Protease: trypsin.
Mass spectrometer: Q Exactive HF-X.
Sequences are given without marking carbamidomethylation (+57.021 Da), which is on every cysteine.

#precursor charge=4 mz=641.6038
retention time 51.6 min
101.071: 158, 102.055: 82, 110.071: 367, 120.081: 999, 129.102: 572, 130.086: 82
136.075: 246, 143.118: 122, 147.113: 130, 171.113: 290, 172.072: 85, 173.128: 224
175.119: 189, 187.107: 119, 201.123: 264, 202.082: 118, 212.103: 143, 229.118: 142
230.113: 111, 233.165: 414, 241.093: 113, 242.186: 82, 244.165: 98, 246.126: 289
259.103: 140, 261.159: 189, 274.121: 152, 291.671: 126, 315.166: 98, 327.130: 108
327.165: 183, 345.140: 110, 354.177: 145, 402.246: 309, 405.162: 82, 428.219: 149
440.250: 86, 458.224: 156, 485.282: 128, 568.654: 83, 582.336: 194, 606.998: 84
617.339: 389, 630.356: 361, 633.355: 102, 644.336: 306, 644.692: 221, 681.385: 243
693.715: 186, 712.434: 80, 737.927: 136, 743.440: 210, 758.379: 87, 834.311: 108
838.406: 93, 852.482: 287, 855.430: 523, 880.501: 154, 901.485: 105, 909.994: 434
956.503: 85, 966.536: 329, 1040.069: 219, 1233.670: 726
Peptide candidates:
* LGNSLFLDTQLKPQQHILDNIR (confidence 99%)
Modifications: none
Precursor mass error: -2.2 ppm
Share of listed intensity explained: 69%
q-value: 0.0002
Stretches of unproven order: L1-G2, N3-L5, T9-Q10, P13-Q15, L18-D19, N20-I21
Matched peaks: 175.12 y1+ | 402.25 y3+ | 630.36 y5+ | 743.44 y6+ | 880.50 y7+ | 1233.67 y10+ | 617.34 y10++ | 681.39 y11++ | 737.93 y12++ | 852.48 y14++ | 568.65 y14+++ | 909.99 y15++ | 607.00 y15+++ | 966.54 y16++ | 644.69 y16+++ | 1040.07 y17++ | 693.72 y17+++ | 171.11 b2+ | 901.49 y15-NH3++ | 354.18 b4-H2O+ | 143.12 a2+ | 172.07 GN internal | 173.13 SL-CO internal | 201.12 SL internal | 202.08 NS internal | 212.10 TQ-H2O internal | 229.12 LD internal | 230.11 TQ internal | 233.17 LF-CO internal | 241.09 GNS-H2O internal | 242.19 LK internal | 259.10 GNS internal | 261.16 LF internal | 315.17 NSL internal | 327.13 DTQ-H2O internal | 345.14 DTQ internal | 458.22 LDTQ internal | 101.07 imm Q | 110.07 imm H | 120.08 imm F